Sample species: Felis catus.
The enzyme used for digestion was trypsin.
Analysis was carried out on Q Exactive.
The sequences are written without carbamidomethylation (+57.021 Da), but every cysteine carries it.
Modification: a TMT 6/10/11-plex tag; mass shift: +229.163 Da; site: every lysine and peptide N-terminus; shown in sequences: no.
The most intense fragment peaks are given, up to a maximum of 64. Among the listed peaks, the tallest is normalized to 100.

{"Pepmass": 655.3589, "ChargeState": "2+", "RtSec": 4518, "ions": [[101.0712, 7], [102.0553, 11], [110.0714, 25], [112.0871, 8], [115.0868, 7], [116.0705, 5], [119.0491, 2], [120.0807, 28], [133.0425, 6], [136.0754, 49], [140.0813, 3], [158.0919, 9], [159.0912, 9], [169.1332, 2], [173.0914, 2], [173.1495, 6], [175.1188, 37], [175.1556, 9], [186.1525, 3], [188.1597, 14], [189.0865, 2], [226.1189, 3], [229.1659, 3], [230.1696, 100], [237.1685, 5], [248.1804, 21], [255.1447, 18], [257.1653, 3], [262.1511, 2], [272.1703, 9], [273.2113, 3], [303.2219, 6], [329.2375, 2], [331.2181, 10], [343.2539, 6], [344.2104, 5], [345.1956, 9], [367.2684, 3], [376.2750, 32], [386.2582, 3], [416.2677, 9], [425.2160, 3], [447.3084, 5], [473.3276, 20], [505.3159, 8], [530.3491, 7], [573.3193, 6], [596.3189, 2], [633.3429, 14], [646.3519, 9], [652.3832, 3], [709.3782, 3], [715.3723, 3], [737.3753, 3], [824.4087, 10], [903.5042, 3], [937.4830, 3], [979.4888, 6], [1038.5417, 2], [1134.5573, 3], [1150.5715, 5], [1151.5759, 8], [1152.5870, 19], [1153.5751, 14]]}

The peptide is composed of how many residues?
Peptide length = 9 residues.

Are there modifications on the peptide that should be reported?
No modification to report.

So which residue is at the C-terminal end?
Arginine, R.

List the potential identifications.
TYGWSLTPR
Match probability: 99%

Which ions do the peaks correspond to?
112.0871 Imm-R-NH3, 136.0754 Imm-Y, 158.0919 y_1-NH3, 159.0912 Imm-W, 175.1188 y_1, 230.1696 tag ion, 255.1447 y_2-NH3, 272.1703 y_2, 303.2219 a_1, 331.2181 b_1, 646.3519 p-H2O^2, 709.3782 a_4, 737.3753 b_4, 824.4087 b_5, 937.4830 b_6, 979.4888 y_8, 1038.5417 b_7

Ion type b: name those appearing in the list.
b1, b4, b5, b6 and b7.

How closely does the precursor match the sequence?
Theory gives m/z 655.3587; the error is then +0.2 ppm.

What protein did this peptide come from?
Sushi domain-containing protein (F13B, A0ABI7W620), residues 199 to 207.